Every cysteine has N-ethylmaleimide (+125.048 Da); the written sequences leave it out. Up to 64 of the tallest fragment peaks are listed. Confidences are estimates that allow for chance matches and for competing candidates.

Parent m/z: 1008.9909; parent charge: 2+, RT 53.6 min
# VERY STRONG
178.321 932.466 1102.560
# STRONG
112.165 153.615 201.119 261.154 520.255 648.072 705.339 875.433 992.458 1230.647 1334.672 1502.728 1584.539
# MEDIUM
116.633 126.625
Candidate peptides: {"EGIGASGSGAQGLGGLGQGAMGGK": "high"}
PTMs: none; Elemental formula: C81H137N27O31S; Monoisotopic mass: 2015.9695 Da; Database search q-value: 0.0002; Protein match: SWR1-complex protein 4 (FGENESH: predicted gene_9.314, A0A0K3CK87); Stretches of unproven order: E1-S6, G7-A10, G12-L13, G15-L16, G17-Q18, G19-M21, G22-K24
Matched peaks: y3 at 261.154; y6 at 520.255; y8 at 705.339; y10 at 875.433; y11 at 932.466; y13 at 1102.560; y14 at 1230.647; y18 at 1502.728

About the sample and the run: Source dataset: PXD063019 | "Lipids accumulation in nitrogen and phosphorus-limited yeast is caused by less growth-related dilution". Species listed for the study: Yarrowia lipolytica and Rhodotorula toruloides. Conditions of this sample: strain: IFO0880; material: cells; method: label-free data-dependent acquisition, Orbitrap Fusion Lumos. enzyme=trypsin. These are HCD spectra.